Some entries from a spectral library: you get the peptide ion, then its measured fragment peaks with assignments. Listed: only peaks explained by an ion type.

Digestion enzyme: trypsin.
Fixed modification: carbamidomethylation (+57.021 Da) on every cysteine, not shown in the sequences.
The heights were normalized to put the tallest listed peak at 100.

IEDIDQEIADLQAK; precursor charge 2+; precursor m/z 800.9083
129.103, 13 (y1-H2O); 147.113, 19 (y1); 201.123, 25 (y2-NH3); 215.139, 32 (a2); 218.150, 12 (y2);
243.134, 37 (b2); 329.182, 9 (y3-NH3); 358.160, 100 (b3); 459.294, 24 (y4); 574.321, 16 (y5);
758.437, 21 (y7)
Chance of being right: 99%